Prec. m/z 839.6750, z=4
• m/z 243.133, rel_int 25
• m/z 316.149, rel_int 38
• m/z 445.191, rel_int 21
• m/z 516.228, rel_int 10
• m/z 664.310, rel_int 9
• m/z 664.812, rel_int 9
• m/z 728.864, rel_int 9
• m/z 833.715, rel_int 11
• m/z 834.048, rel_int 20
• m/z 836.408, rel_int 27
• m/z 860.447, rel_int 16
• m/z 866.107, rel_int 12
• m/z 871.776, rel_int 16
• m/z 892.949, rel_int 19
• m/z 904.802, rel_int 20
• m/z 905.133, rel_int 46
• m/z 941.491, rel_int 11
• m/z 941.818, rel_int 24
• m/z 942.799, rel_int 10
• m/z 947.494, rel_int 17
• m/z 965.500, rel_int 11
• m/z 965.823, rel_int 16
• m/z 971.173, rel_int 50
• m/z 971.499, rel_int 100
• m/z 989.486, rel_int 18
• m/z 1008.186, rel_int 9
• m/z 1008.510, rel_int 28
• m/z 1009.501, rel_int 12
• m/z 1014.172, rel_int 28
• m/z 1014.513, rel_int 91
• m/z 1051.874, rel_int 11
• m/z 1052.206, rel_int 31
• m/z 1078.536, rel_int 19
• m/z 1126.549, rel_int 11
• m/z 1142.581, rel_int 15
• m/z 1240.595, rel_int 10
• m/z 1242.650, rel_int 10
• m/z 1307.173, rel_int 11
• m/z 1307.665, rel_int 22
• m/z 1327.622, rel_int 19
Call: SDLEAQVESLKEELICLKSNHEEEVNTLR 99%
Elemental formula: C141H235N39O53S | Intensity explained: 80% | Bonds covered: 16 of 28 | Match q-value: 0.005 | Neutral mass: 3354.671 Da | Order not fixed by the main ion series: S1-D2, S9-L10, E12-L14, C16-K18, E23-R29
Fragment matches: 860.447 -> y7 | 989.486 -> y8 | 1126.549 -> y9 | 1240.595 -> y10 | 1327.622 -> y11 | 664.310 -> y11^2 | 836.408 -> y14^2 | 892.949 -> y15^2 | 1078.536 -> y18^2 | 1142.581 -> y19^2 | 1242.650 -> y21^2 | 1307.173 -> y22^2 | 871.776 -> y22^3 | 904.802 -> y23^3 | 947.494 -> y24^3 | 971.173 -> y25^3 | 1014.172 -> y26^3 | 1051.874 -> y27^3 | 316.149 -> b3 | 445.191 -> b4 | 516.228 -> b5 | 243.133 -> int. LE | 664.812 -> y11^2 13C | 905.133 -> y23^3 13C | 971.499 -> y25^3 13C | 1014.513 -> y26^3 13C | 1052.206 -> y27^3 13C | 1307.665 -> y22^2 13C

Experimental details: The study's record names Homo sapiens and Mus musculus. The peptides result from digestion with trypsin. Instrument = Q Exactive.